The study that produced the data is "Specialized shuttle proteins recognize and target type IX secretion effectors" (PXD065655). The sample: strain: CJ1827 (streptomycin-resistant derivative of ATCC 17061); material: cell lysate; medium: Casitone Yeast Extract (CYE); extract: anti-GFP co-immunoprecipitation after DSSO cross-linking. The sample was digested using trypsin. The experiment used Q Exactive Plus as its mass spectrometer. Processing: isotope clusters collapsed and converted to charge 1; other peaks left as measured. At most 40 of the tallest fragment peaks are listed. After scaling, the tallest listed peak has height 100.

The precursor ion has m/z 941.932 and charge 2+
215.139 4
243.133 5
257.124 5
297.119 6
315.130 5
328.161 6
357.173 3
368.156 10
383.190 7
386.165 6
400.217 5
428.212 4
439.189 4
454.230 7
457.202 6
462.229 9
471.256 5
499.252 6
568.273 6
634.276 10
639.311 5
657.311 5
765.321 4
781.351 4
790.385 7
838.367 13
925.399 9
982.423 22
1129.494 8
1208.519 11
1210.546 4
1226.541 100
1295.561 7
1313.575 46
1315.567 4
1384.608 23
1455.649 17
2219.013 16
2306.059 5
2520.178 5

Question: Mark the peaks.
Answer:
mz,ion
462.229,y4
634.276,y6 +GD
781.351,y7 +F
838.367,y8 +G
925.399,y9 +S
982.423,y10 +G
1129.494,y11 +F
1226.541,y12 +P
1313.575,y13 +S
1384.608,y14 +A
1455.649,y15 +A
243.133,b2 +LE
357.173,b4 +GG
428.212,b5 +A
499.252,b6 +A
657.311,b8 +AS
1208.519,y12-H2O
1295.561,y13-H2O
639.311,b8-H2O
215.139,a2
400.217,a5
471.256,a6
257.124,int. GGAA
315.130,int. EGGA

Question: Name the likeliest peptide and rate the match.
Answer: LEGGAAASPFGSGFGDNNSK, 0.99

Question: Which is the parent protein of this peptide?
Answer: Lipoprotein (SAMN05444388_11370, A0A1M5UA25), residues 138 to 157.